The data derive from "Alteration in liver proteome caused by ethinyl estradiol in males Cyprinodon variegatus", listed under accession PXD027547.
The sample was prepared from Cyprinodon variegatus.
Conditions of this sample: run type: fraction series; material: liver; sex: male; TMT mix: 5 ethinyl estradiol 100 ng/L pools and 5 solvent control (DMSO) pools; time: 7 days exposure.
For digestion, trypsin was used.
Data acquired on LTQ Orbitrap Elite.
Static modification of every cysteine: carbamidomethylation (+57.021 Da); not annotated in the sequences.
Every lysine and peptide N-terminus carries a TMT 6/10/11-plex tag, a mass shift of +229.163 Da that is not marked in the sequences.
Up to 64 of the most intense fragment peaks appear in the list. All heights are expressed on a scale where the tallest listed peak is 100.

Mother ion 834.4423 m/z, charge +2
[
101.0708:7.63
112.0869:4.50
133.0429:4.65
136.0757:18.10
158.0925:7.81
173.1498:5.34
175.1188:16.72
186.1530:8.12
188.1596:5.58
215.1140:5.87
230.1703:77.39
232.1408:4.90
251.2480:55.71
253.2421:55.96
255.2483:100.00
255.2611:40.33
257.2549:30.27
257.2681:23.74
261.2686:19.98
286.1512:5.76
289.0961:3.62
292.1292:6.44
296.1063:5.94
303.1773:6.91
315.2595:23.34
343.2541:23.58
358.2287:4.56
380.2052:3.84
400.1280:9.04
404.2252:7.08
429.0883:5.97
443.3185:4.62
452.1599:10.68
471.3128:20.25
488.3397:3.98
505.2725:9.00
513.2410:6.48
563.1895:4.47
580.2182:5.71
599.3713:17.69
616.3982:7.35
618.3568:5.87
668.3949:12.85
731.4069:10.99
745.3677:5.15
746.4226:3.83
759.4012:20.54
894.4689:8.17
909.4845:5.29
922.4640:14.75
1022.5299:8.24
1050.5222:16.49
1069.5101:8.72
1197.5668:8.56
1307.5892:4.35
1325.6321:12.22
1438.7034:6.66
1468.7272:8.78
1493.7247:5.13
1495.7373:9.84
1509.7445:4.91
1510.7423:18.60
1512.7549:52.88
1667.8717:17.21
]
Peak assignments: 175.12 y1+; 232.14 y2+; 303.18 y3+; 404.23 y4+; 505.27 y5+; 618.36 y6+; 746.42 y7+; 909.48 y8+; 1069.51 y9+; 1197.57 y10+; 1325.63 y11+; 343.25 b1+; 471.31 b2+; 599.37 b3+; 759.40 b4+; 922.46 b5+; 1050.52 b6+; 158.09 y1-NH3+; 215.11 y2-NH3+; 286.15 y3-NH3+; 315.26 a1+; 443.32 a2+; 731.41 a4+; 894.47 a5+; 1022.53 a6+; 1667.87 precursor+; 452.16 int QCY; 580.22 int QQCY; 101.07 Imm-Q; 112.09 Imm-R-NH3; 133.04 Imm-C(cam); 136.08 Imm-Y; 230.17 tag ion
Leading candidate: LQQCYQLTTAGR
Estimated probability: 0.99
Mods: only the fixed ones
Formula: C68[13C]4H119N20[15N]O22S
Calculated mass: 1666.8664 Da
Protein: Coatomer subunit alpha (A0A3Q2DRP1)
Protein positions: 1008-1019
Taxon: Cyprinodon variegatus
Stretches of unproven order: none